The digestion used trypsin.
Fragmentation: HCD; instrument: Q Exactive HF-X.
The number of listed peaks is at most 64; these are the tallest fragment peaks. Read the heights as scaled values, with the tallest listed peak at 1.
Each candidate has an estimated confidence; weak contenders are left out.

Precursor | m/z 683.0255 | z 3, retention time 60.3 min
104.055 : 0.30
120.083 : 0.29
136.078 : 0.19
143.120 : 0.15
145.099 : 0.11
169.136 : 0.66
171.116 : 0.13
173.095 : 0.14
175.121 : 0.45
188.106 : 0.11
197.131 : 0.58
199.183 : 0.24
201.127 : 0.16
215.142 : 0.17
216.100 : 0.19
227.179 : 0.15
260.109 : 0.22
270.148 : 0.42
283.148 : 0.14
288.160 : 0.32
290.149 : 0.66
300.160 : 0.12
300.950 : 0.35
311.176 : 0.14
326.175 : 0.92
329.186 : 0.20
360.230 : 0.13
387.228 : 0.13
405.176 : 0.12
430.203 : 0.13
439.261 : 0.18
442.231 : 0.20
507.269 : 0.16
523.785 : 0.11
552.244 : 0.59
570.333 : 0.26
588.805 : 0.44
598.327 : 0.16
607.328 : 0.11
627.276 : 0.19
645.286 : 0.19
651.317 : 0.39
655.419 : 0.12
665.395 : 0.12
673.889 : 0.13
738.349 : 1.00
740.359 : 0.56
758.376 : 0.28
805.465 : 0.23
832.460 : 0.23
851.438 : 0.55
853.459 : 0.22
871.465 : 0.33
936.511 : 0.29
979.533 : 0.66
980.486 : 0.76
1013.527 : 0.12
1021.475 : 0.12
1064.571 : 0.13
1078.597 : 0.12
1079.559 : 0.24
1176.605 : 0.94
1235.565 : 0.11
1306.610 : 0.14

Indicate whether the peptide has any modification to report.
The answer is no.

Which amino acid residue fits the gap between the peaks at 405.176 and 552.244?
gap=147.068; residue=phenylalanine (F); residue mass=147.068

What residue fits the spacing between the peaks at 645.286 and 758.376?
The observed gap, 113.090, agrees with the residue mass of leucine or isoleucine (L/I), 113.084.

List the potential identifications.
1) TAEQAGSIIPVEISVFDDR [0.99]

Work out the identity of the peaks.
175.12 is y1, 290.15 is y2, 405.18 is y3, 552.24 is y4, 651.32 is y5, 738.35 is y6, 851.44 is y7, 980.49 is y8, 1079.56 is y9, 1176.61 is y10, 588.81 is y10(2+), 173.10 is b2, 430.20 is b4, 645.29 is b7, 758.38 is b8, 871.47 is b9, 627.28 is b7-18, 740.36 is b8-18, 853.46 is b9-18, 145.10 is a2, 169.14 is PV-28 internal, 197.13 is PV internal, 199.18 is II-28 internal, 201.13 is SI internal, 216.10 is AGS internal, 227.18 is II internal, 326.18 is PVE internal, 329.19 is AGSI internal, 439.26 is IPVE internal, 120.08 is imm(F)